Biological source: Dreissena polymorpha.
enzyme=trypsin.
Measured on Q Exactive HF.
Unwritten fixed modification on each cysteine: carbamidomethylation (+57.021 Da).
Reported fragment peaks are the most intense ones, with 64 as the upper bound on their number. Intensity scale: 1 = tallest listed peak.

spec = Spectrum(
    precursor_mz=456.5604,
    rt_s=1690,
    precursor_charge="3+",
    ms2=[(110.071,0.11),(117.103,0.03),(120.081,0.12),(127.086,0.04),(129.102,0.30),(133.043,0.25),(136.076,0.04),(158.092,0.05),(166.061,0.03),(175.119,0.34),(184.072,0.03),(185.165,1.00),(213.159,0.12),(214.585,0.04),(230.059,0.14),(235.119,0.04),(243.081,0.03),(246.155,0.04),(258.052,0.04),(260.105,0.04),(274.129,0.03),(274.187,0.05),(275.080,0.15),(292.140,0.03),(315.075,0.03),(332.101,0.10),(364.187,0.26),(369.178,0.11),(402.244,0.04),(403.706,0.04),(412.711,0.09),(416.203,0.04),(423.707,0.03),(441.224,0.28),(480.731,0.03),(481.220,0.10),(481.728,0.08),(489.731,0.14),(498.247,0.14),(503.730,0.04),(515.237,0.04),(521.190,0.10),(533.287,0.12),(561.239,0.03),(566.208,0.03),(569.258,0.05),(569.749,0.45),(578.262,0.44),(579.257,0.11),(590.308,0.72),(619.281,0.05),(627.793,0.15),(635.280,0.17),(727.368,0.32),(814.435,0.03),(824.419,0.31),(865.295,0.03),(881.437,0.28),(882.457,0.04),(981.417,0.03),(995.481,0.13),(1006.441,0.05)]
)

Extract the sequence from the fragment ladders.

The precursor ion (m/z 456.5604, charge 3+) has a neutral mass of 1366.659 Da.

y ions: C-terminus first, starting mass water plus a proton (19.018):
y1 175.119: +156.101 = R
y2 274.187: +99.068 = V
y3 402.244: +128.057 = Q
y4 533.287: +131.043 = M
y5 590.308: +57.021 = G
y6 727.368: +137.060 = H
y7 824.419: +97.051 = P
y8 881.437: +57.018 = G
y9 995.481: +114.044 = N
Subtract the last y ion from the whole peptide (MH+): 372.19 = a gap, not read here

The steps fix (372.19 Da)NGPHGMQVR, where a mass stands for residues that they leave open.

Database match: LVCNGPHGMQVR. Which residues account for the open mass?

LVC[Carbamidomethyl] weighs 372.183, for the gap of 372.19.
Peptide mass: 1366.660 Da (calculated).

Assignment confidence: 99%
Fragment annotation:
y1 +R	175.119
y2 +V	274.187
y3 +Q	402.244
y4 +M	533.287
y5 +G	590.308
y6 +H	727.368
y6²⁺	364.187
y7 +P	824.419
y7²⁺	412.711
y8 +G	881.437
y8²⁺	441.224
y9 +N	995.481
y9²⁺	498.247
y10²⁺ +C	578.262
y11²⁺ +V	627.793
b2 +LV	213.159
y1-NH3	158.092
y9-NH3²⁺	489.731
y10-NH3²⁺	569.749
y11-NH3²⁺	619.281
a2	185.165
int PH	235.119
int VC	260.105
int CN	275.080
int GPH	292.140
int CNG	332.101
imm H	110.071
imm C(cam)	133.043